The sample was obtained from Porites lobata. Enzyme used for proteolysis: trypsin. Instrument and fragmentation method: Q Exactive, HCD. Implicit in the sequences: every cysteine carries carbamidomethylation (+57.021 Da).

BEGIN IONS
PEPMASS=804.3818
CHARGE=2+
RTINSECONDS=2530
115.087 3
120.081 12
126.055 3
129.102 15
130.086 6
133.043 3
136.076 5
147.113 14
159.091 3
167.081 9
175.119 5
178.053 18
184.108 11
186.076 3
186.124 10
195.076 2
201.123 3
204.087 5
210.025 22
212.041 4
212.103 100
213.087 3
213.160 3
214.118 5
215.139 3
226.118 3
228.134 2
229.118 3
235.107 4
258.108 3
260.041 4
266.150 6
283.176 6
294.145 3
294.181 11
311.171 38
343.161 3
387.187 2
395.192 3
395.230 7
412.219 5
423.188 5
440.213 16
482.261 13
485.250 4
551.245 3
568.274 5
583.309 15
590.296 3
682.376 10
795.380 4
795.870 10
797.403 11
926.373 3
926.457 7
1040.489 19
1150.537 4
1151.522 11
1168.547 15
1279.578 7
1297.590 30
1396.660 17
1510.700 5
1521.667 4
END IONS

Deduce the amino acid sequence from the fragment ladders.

The precursor appears at m/z 804.3818 with charge 2+; its neutral mass is 1606.749 Da.

y series, C-terminal end first, starting from the mass of water plus a proton (19.018):
y1 147.113: +128.095 = K
y2 294.181: +147.068 = F
y3 395.230: +101.049 = T
y4 482.261: +87.031 = S
y5 583.309: +101.048 = T
y6 682.376: +99.067 = V
y7 797.403: +115.027 = D
y9 1040.489: +243.086 = a gap that could be D + Q, or E + N, or G + W
y10 1168.547: +128.058 = Q
y11 1297.590: +129.043 = E
y12 1396.660: +99.070 = V
y13 1510.700: +114.040 = N
Spacing between the final y ion and MH+: 97.06 = P

b-ion ladder, read starting at the N-terminus, from a single proton (1.007):
b2 212.103: +211.096 = a gap that could be N + P
b3 311.171: +99.068 = V
b4 440.213: +129.042 = E
b5 568.274: +128.061 = Q

Partial sequence: PNVEQ<gap 243.086>DVTSTFK.

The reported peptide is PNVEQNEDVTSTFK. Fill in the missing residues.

Gap 243.086 -> NE (243.086)
The peptide's calculated mass is 1606.747 Da.

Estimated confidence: high
Peaks accounted for: 212.103: b2; 311.171: b3; 1297.590: y11; 1040.489: y9; 1396.660: y12; 440.213: b4; 129.102: y1-H2O; 583.309: y5; 1168.547: y10; 147.113: y1; 482.261: y4; 120.081: immonium F; 1151.522: y10-NH3; 294.181: y2; 184.108: a2; 797.403: y7; 682.376: y6; 186.124: int. NV-CO; 795.870: precursor-NH3^2; 395.230: y3; 1279.578: y11-H2O; 130.086: y1-NH3; 283.176: a3; 568.274: b5; 412.219: a4; 423.188: b4-NH3; 1510.700: y13; 214.118: int. NV; 795.380: precursor-H2O^2; 1150.537: y10-H2O; 343.161: int. NVE; 294.145: b3-NH3; 201.123: int. VT; 258.108: int. EQ; 229.118: int. VE; 551.245: b5-NH3; 195.076: b2-NH3